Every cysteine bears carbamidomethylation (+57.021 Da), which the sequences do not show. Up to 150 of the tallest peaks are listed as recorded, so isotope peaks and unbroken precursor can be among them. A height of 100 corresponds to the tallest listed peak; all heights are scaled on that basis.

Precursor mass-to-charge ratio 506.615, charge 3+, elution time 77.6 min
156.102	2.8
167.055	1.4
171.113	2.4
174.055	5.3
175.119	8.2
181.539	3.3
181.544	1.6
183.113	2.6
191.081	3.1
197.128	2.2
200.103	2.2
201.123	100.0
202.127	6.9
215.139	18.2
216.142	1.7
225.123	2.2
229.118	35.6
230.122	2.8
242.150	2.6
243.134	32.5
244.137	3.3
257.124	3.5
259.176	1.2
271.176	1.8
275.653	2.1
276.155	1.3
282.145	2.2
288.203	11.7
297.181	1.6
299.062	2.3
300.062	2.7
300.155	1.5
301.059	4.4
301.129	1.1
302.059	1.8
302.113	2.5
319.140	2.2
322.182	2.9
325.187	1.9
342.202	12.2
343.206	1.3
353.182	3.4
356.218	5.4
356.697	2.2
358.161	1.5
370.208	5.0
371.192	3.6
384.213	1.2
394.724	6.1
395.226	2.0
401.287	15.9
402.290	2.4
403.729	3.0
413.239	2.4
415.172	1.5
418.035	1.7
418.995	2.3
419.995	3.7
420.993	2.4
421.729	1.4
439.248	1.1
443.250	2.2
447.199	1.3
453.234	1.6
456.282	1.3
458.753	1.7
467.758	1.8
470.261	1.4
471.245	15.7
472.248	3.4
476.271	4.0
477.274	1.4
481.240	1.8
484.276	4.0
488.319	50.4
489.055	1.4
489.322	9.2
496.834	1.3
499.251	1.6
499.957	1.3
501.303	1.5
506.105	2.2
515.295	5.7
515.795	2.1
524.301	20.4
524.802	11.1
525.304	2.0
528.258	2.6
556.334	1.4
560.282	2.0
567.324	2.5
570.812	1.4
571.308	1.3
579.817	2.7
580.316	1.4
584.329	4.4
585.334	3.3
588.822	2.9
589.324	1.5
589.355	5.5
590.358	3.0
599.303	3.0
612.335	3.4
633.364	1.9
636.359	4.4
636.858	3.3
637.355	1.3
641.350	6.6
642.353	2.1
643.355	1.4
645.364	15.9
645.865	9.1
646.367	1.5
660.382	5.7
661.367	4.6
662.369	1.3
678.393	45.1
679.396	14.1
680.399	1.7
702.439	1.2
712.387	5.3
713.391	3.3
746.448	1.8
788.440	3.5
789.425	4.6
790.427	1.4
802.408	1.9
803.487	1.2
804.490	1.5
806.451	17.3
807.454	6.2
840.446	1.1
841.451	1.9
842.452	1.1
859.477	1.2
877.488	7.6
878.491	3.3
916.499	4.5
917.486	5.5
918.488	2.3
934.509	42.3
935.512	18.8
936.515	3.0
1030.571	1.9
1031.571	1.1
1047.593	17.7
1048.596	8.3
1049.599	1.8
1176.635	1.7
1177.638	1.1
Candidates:
- DILEIGAQW(kyn)SILR (prob. 90%)
Modifications: oxidation to kynurenine on W9; Molecular formula: C68H112N18O21; Calculated monoisotopic mass: 1516.8249 Da; Share of listed intensity explained: 85%; Protein match: 26S proteasome non-ATPase regulatory subunit 8 (PSMD8, P48556); Observed mass: 1516.823 Da
Peak annotations: 171.113 int(IG) | 175.119 y1 | 200.103 int(AQ) | 201.123 a2 | 202.127 a2 isotope | 215.139 int(LE-CO) | 216.142 int(LE-CO) isotope | 225.123 int(LE-H2O) | 229.118 b2 | 230.122 b2 isotope | 242.150 int(IGA) | 243.134 int(LE) | 244.137 int(LE) isotope | 257.124 int(GAQ) | 271.176 y2-NH3 | 282.145 int(EIG-H2O) | 288.203 y2 | 300.155 int(EIG) | 319.140 int(QW(kyn)) | 342.202 b3 | 343.206 b3 isotope | 356.218 int(ILE) | 370.208 int(IGAQ) | 371.192 int(EIGA) | 394.724 y6-H2O 2+ | 395.226 y6-H2O 2+ isotope | 401.287 y3 | 402.290 y3 isotope | 403.729 y6 2+ | 413.239 int(LEIG) | 439.248 y7 2+ | 443.250 a4 | 447.199 int(GAQW(kyn)) | 453.234 b4-H2O | 458.753 y8-H2O 2+ | 467.758 y8 2+ | 471.245 b4 | 472.248 b4 isotope | 488.319 y4 | 489.322 y4 isotope | 515.295 y9-H2O 2+ | 515.795 y9-H2O 2+ isotope | 524.301 y9 2+ | 524.802 y9 2+ isotope | 525.304 y9 2+ 2nd isotope | 556.334 a5 | 579.817 y10-H2O 2+ | 580.316 y10-H2O 2+ isotope | 584.329 b5 | 585.334 b5 isotope | 588.822 y10 2+ | 589.324 y10 2+ isotope | 636.359 y11-H2O 2+ | 636.858 y11-H2O 2+ isotope | 637.355 y11-H2O 2+ 2nd isotope | 641.350 b6 | 642.353 b6 isotope | 643.355 b6 2nd isotope | 645.364 y11 2+ | 645.865 y11 2+ isotope | 646.367 y11 2+ 2nd isotope | 660.382 y5-H2O | 661.367 y5-NH3 | 662.369 y5-NH3 isotope | 678.393 y5 | 679.396 y5 isotope | 680.399 y5 2nd isotope | 712.387 b7 | 713.391 b7 isotope | 788.440 y6-H2O | 789.425 y6-NH3 | 790.427 y6-NH3 isotope | 806.451 y6 | 807.454 y6 isotope | 840.446 b8 | 859.477 y7-H2O | 877.488 y7 | 878.491 y7 isotope | 916.499 y8-H2O | 917.486 y8-NH3 | 918.488 y8-NH3 isotope | 934.509 y8 | 935.512 y8 isotope | 936.515 y8 2nd isotope | 1030.571 y9-NH3 | 1031.571 y9-NH3 isotope | 1047.593 y9 | 1048.596 y9 isotope | 1049.599 y9 2nd isotope | 1176.635 y10 | 1177.638 y10 isotope

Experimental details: Species sampled: Homo sapiens. Conditions of this sample: treatment: in situ SDA crosslinking with UV; fraction: SEC fraction 8. Digestion: trypsin. Instrument used: Orbitrap Eclipse.